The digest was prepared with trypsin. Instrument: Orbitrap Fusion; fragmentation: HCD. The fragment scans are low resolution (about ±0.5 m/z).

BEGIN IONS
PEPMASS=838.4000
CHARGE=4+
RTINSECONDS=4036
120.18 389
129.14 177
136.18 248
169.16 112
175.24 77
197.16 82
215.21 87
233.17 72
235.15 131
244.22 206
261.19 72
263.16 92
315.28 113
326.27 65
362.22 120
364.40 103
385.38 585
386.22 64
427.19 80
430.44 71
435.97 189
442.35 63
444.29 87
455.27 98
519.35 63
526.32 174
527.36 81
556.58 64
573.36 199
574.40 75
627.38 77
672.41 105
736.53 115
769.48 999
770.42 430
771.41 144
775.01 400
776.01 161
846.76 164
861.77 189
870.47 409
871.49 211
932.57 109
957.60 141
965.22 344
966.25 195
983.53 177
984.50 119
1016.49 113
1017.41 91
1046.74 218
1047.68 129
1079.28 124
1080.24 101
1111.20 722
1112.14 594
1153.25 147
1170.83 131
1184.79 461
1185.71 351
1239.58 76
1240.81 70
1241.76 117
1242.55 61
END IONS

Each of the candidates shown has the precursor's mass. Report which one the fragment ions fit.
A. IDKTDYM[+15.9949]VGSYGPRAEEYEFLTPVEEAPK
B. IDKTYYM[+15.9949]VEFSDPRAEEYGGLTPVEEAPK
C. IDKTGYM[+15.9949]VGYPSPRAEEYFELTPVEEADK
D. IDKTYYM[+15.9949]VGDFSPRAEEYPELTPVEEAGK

(A)

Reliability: 99%
Matched peaks: imm(F) 120.18 | y1-H2O 129.14 | imm(Y) 136.18 | y2 244.22 | y3 315.28 | y7^2 385.38 | y8^2 435.97 | b7^2 442.35 | y4 444.29 | y5 or b5 573.36 | y6 672.41 | b6 or y19-H2O^3 736.53 | y7 769.48 | y7 M+1 770.42 | b22^3 861.77 | y8 870.47 | y8 M+1 871.49 | b17^2 965.22 | y9 983.53 | y9 M+1 984.50 | b18^2 1046.74 | b19^2 1111.20 | b20^2 1184.79